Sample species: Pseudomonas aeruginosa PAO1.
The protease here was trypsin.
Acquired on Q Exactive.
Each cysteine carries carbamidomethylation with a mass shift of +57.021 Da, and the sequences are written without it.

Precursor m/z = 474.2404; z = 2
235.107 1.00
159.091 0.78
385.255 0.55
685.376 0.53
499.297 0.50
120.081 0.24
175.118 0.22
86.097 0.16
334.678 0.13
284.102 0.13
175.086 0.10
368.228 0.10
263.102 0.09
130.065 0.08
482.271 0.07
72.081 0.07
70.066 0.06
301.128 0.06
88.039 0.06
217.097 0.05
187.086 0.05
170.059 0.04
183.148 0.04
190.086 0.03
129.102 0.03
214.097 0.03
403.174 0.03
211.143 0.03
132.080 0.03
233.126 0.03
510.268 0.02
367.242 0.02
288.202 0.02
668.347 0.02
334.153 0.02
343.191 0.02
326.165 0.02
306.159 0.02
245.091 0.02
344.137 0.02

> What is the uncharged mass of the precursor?
It is 946.466 Da, since (m/z − 1.00728) × 2 gives that value.

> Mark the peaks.
y1 +R 175.118
y2 +L 288.202
y3 +P 385.255
y4 +N 499.297
y5 +W 685.376
y5++ 343.191
b2 +DF 263.102
y3-H2O 367.242
y3-NH3 368.228
y4-NH3 482.271
y5-NH3 668.347
y5-NH3++ 334.678
b2-H2O 245.091
a1 88.039
a2 235.107
int(PL-CO) 183.148
int(PL) 211.143
int(WN) 301.128
int(FW-CO) 306.159
int(FW) 334.153
Imm-P 70.066
Imm-L/I 86.097
Imm-F 120.081
Imm-W 159.091

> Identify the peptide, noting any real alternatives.
DFWNPLR
Confidence: firm

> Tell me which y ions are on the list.
y1, y2, y3, y4 and y5.

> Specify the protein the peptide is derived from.
Uncharacterized PhzA/B-like protein PA3332 (PA3332, Q9HYR3), residues 117 to 123.

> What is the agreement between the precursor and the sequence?
The theoretical m/z is 474.2403, which gives an error of +0.2 ppm.